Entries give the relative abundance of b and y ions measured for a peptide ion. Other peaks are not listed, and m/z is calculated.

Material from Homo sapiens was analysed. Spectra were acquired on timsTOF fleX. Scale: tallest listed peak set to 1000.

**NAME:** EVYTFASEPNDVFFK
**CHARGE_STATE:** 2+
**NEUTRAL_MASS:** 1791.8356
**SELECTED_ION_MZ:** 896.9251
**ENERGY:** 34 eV
|| mass/charge || Height || label ||
|| 229.12 || 465 || b2 ||
|| 294.18 || 1000 || y2 ||
|| 392.18 || 606 || b3 ||
|| 441.25 || 917 || y3 ||
|| 493.23 || 488 || b4 ||
|| 540.32 || 282 || y4 ||
|| 640.30 || 694 || b5 ||
|| 655.34 || 124 || y5 ||
|| 711.33 || 776 || b6 ||
|| 769.39 || 494 || y6 ||
|| 798.37 || 306 || b7 ||
|| 866.44 || 788 || y7 ||
|| 927.41 || 641 || b8 ||
|| 995.48 || 518 || y8 ||
|| 1082.52 || 971 || y9 ||
|| 1153.55 || 724 || y10 ||
|| 1300.62 || 506 || y11 ||
|| 1352.60 || 323 || b12 ||
|| 1401.67 || 229 || y12 ||
|| 1499.67 || 141 || b13 ||
//

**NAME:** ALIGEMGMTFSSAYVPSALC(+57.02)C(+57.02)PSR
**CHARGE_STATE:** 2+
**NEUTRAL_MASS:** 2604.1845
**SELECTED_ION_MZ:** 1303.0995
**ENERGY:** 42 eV
|| mass/charge || Height || label ||
|| 519.23 || 391 || y4 ||
|| 615.32 || 276 || b6 ||
|| 792.35 || 517 || y6 ||
|| 904.43 || 598 || b9 ||
|| 1047.47 || 1000 || y9 ||
|| 1146.54 || 575 || y10 ||
|| 1296.60 || 322 || b13 ||
|| 1309.60 || 402 || y11 ||
|| 1558.73 || 563 || b15 ||
//

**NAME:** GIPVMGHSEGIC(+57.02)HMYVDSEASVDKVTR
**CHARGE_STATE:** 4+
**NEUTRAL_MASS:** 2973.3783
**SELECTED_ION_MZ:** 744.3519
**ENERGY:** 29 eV
|| mass/charge || Height || label ||
|| 276.17 || 487 || y2 ||
|| 359.22 || 805 || y6(2+) ||
|| 498.27 || 460 || b5 ||
|| 555.30 || 558 || b6 ||
|| 618.36 || 761 || y5 ||
|| 734.87 || 611 || y13(2+) ||
|| 753.84 || 1000 || b14(2+) ||
|| 868.92 || 672 || y15(2+) ||
|| 875.49 || 310 || y8 ||
|| 985.93 || 478 || b18(2+) ||
|| 1179.02 || 89 || b22(2+) ||
|| 1206.60 || 398 || y11 ||
|| 1238.57 || 257 || b12 ||
|| 1305.66 || 89 || y12 ||
//

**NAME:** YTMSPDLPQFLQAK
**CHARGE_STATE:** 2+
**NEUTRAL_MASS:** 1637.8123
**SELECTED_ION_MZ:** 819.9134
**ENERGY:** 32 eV
|| mass/charge || Height || label ||
|| 265.12 || 360 || b2 ||
|| 346.21 || 419 || y3 ||
|| 396.16 || 360 || b3 ||
|| 483.19 || 1000 || b4 ||
|| 606.36 || 462 || y5 ||
|| 695.27 || 333 || b6 ||
|| 808.35 || 290 || b7 ||
|| 831.47 || 618 || y7 ||
|| 905.41 || 210 || b8 ||
|| 944.56 || 108 || y8 ||
|| 1033.47 || 290 || b9 ||
|| 1059.58 || 602 || y9 ||
|| 1156.64 || 339 || y10 ||
|| 1243.67 || 226 || y11 ||
|| 1374.71 || 188 || y12 ||
|| 1475.76 || 360 || y13 ||
|| 1492.71 || 323 || b13 ||
//

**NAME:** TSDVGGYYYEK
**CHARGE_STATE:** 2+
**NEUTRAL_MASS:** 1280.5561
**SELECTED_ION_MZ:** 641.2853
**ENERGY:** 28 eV
|| mass/charge || Height || label ||
|| 276.16 || 426 || y2 ||
|| 304.11 || 608 || b3 ||
|| 403.18 || 406 || b4 ||
|| 439.22 || 459 || y3 ||
|| 460.20 || 588 || b5 ||
|| 517.23 || 351 || b6 ||
|| 602.28 || 743 || y4 ||
|| 680.29 || 311 || b7 ||
|| 765.35 || 176 || y5 ||
|| 822.37 || 1000 || y6 ||
|| 843.35 || 412 || b8 ||
|| 879.39 || 743 || y7 ||
|| 978.46 || 534 || y8 ||
|| 1006.42 || 432 || b9 ||
|| 1093.48 || 344 || y9 ||
|| 1180.52 || 358 || y10 ||
//

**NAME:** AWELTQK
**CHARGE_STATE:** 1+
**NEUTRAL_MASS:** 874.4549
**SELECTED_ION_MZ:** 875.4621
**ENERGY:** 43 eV
|| mass/charge || Height || label ||
|| 376.22 || 690 || y3 ||
|| 387.17 || 504 || b3 ||
|| 489.30 || 1000 || y4 ||
|| 601.30 || 434 || b5 ||
|| 618.35 || 416 || y5 ||
|| 729.36 || 381 || b6 ||
|| 804.43 || 522 || y6 ||
//

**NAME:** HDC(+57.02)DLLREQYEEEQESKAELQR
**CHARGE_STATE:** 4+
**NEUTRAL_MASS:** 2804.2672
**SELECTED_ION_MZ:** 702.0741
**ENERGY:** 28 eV
|| mass/charge || Height || label ||
|| 253.09 || 956 || b2 ||
|| 303.18 || 1000 || y2 ||
|| 528.15 || 556 || b4 ||
|| 609.31 || 778 || y10(2+) ||
|| 616.34 || 733 || y5 ||
|| 831.47 || 822 || y7 ||
|| 859.36 || 922 || b13(2+) ||
|| 1039.46 || 678 || b8 ||
//